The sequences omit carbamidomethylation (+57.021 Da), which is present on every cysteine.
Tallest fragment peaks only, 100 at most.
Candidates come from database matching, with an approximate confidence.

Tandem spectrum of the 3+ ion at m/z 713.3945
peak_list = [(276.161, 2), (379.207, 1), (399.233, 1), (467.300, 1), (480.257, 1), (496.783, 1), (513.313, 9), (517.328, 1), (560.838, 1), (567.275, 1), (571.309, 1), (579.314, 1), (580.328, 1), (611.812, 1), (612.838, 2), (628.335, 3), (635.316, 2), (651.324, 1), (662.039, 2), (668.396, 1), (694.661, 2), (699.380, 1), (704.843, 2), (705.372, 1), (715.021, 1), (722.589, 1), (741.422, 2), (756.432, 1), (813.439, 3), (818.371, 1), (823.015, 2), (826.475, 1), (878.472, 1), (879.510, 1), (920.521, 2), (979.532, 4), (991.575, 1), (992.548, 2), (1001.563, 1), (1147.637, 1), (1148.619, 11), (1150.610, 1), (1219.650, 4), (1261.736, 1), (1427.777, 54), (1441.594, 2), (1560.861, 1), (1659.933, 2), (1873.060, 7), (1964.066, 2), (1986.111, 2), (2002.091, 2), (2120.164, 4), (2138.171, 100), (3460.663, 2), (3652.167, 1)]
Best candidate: HQK(hib)VVEIAPATHLDPQLR
Confidence: 0.85
Lower-ranked matches: something else (prob. 0.15)
Theoretical neutral mass: 2137.1644 Da; Explained intensity: 54%; Backbone bonds with an ion: 11 of 17; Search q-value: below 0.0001; Observed mass: 2137.162 Da; Residues whose order the peaks leave open: H1-Q2, V5-I7, P9-A10, P15-L17
Marked peaks:
513.31: y4
628.34: y5
741.42: y6
878.47: y7
979.53: y8
1147.64: y10
1873.06: y16
480.26: b3
579.31: b4
920.52: b7
991.58: b8
580.33: b10 2+
699.38: b12 2+
813.44: b14 2+
1964.07: b17
399.23: y3-NH3
992.55: y17-NH3 2+
2138.17: p

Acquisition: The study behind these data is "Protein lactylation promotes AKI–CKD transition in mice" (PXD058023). Sample source (organism): Mus musculus. Sample details: material: kidney. The protease used was trypsin. Spectra were acquired on timsTOF Pro. Where isotope peaks gave a fragment's charge, it was converted to its singly charged m/z.